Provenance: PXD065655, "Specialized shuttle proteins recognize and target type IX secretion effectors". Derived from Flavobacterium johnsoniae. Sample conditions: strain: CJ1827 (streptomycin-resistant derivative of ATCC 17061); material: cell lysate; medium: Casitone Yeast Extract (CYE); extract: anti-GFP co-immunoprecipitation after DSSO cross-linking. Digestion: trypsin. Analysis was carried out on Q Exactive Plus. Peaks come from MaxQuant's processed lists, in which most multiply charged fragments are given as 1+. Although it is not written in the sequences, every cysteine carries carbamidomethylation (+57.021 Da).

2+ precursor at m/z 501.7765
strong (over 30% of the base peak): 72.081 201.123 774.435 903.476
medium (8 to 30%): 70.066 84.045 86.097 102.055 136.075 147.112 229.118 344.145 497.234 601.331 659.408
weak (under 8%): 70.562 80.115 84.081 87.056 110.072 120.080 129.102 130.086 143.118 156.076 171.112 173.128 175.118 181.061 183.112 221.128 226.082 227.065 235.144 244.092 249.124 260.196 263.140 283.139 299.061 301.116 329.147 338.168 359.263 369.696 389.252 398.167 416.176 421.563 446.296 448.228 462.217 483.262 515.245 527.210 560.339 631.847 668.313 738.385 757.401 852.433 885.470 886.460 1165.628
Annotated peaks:
| m/z | ion |
|---|---|
| 147.112 | y1 |
| 260.196 | y2 |
| 359.263 | y3 |
| 446.296 | y4 |
| 560.339 | y5 |
| 659.408 | y6 |
| 774.435 | y7 |
| 903.476 | y8 |
| 229.118 | b2 |
| 344.145 | b3 |
| 129.102 | y1-H2O |
| 130.086 | y1-NH3 |
| 757.401 | y7-NH3 |
| 885.470 | y8-H2O |
| 201.123 | a2 |
| 329.147 | int(DVN) |
| 416.176 | int(DVNS) |
| 72.081 | Imm-V |
| 84.045 | Imm-E-H2O |
| 84.081 | Imm-K-NH3 |
| 86.097 | Imm-L/I |
| 87.056 | Imm-N |
| 102.055 | Imm-E |
Match: VEDVNSVLK
Certainty: secure, 99%
Modified residues: none
Elemental formula: C43H75N11O16
Precursor error: -0.9 ppm
Bond coverage: 8 of 8
Protein match: Peptidase family M16 domain protein (Fjoh_2253, A5FHP1)
Taxon: Flavobacterium johnsoniae
Neutral mass: 1001.538 Da
Residues the ladder does not order: none